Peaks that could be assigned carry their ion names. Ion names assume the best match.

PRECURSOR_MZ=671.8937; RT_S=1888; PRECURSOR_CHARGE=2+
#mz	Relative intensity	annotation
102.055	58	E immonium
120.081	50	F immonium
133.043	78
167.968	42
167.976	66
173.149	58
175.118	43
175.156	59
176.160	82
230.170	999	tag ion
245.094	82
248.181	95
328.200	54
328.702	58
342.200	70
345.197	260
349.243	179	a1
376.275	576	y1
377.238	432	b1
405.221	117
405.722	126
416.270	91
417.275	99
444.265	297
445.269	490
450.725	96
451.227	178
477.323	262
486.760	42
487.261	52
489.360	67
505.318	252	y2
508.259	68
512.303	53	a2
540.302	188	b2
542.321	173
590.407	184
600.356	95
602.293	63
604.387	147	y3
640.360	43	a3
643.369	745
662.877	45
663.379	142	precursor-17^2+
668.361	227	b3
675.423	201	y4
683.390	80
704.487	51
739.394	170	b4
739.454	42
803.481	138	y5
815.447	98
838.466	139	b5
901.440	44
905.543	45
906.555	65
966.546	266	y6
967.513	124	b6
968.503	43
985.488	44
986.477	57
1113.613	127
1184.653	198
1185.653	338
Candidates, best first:
  [+229.1629]-FYQAVEK[+229.1629], very high
Modified residues: a TMT 6/10/11-plex tag on the N-terminus and a TMT 6/10/11-plex tag on K7
Molecular formula: C58[13C]8H101N11[15N]2O16
Explained intensity: 44%
Bonds covered: 6 of 6
From protein: DUF1737 domain-containing protein (DQK91_21050, A0A6P1ZC29)
Location: 57-63
Measured neutral mass: 1341.773 Da
Order not fixed by the main ion series: none

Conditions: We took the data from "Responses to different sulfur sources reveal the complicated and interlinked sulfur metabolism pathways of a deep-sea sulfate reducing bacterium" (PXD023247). Sample source (organism): Oceanidesulfovibrio marinus. Recorded for this sample: run type: fraction series; strain: CS1; material: cells. Digestion: trypsin. MS instrument: Q Exactive Plus | fragmentation: HCD.